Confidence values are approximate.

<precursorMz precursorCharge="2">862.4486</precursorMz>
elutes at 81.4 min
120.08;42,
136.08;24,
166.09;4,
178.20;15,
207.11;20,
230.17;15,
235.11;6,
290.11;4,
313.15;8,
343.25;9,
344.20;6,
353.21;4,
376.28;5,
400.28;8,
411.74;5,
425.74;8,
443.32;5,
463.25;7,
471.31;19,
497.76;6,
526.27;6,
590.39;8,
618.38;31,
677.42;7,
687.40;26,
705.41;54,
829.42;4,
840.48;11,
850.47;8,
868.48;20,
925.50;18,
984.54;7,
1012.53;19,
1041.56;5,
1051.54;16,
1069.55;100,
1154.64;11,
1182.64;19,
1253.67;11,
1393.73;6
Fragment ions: y1 (166.09) | y2 (313.15) | b1 (343.25) | b2 (400.28) | b3 (471.31) | b4 (618.38) | b5 (705.41) | b6 (868.48) | b7 (925.50) | b8 (1012.53) | b9 (1069.55) | b10 (1182.64) | b11 (1253.67) | b5-18 (687.40) | b6-18 (850.47) | b9-18 (1051.54) | b13-18 (1393.73) | a3 (443.32) | a4 (590.39) | a5 (677.42) | a6 (840.48) | a8 (984.54) | a9 (1041.56) | a10 (1154.64) | int FS-28 (207.11) | int FS (235.11) | imm F (120.08) | imm Y (136.08) | cleaved tag (230.17)
Best match: [TMT6plex]-IGAFSYGSGLAASFF [secure]
Calculated monoisotopic mass: 1722.8820 Da; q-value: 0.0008; Protein match: Hydroxymethylglutaryl-CoA synthase, mitochondrial (Hmgcs2, P54869)

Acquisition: The analysed material came from Mus musculus. Conditions of this sample: run type: fraction series; material: liver; genotype: Hlcs floxed; time: 24 h fasted; tmt mix: eGFP-injected control and iCre-injected Hlcs liver knockout; fraction: 12. Proteolytic enzyme: trypsin. Note that the data were acquired on Orbitrap Fusion Lumos with HCD fragmentation.